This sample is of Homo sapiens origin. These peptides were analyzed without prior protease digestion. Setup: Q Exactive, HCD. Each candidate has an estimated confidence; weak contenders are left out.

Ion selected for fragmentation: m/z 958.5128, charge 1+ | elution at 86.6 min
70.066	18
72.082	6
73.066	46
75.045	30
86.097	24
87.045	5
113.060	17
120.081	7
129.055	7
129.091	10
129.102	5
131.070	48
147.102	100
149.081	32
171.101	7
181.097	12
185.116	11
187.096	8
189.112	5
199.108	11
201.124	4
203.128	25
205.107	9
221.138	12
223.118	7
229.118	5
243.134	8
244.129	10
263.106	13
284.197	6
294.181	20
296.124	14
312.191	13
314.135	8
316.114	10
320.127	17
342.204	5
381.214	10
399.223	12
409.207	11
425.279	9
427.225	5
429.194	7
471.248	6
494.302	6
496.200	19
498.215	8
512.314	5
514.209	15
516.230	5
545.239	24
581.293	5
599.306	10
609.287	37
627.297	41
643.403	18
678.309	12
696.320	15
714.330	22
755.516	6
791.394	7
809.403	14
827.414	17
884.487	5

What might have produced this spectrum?
AEDPTISLL (prob. 0.99)

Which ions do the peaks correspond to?
imm. P 70.066, imm. L/I 86.097, int PTI-H2O 294.181, int DPT-H2O 296.124, int PTI 312.191, int DPT 314.135, b3 316.114, int PTIS 399.223, b5-H2O 496.200, b5 514.209, a6 599.306, b6-H2O 609.287, b6 627.297, y6 643.403, b7-H2O 696.320, b7 714.330, b8-H2O 809.403, b8 827.414

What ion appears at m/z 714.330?
The ion observed at m/z 714.330 is b7. It represents the first 7 residues (AEDPTIS), charge 1+.